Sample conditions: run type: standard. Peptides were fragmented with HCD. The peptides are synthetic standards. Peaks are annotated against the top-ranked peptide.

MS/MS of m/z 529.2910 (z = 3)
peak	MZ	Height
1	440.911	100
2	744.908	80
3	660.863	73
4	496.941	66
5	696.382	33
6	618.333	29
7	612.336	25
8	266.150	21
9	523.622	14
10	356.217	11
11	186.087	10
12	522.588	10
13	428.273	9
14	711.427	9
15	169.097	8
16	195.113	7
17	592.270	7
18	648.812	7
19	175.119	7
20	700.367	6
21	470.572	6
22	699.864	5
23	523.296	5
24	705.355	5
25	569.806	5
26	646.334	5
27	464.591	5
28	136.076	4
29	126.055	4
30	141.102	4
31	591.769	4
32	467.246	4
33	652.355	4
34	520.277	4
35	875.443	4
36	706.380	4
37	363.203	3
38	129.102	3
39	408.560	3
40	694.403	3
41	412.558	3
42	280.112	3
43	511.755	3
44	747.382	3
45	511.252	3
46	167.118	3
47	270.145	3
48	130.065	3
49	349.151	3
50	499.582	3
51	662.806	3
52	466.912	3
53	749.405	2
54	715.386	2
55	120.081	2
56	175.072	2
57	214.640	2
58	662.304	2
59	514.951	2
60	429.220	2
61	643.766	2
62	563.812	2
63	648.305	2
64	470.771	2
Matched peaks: {"440.911": "y11^3", "744.908": "y13^2", "660.863": "y11^2", "496.941": "y13^3", "696.382": "y12^2", "612.336": "y10^2", "266.150": "b3", "523.622": "precursor-NH3^3", "356.217": "y6^2", "428.273": "y3", "711.427": "y6", "169.097": "PA internal", "195.113": "b2", "175.119": "y1", "646.334": "b6", "464.591": "y12^3", "141.102": "PA-CO internal", "652.355": "y11-NH3^2", "875.443": "b8", "706.380": "b13^2", "363.203": "b4", "694.403": "y6-NH3", "747.382": "b7", "167.118": "a2", "214.640": "y3^2", "563.812": "y9^2", "470.771": "y8^2"}
Sequences that fit:
1. PPAPPWTQPSVPRR | very strong
Modifications: none
Molecular formula: C73H112N22O18
Theoretical neutral mass: 1584.8525 Da
Mass error: -0.8 ppm
Bonds covered: 10 of 13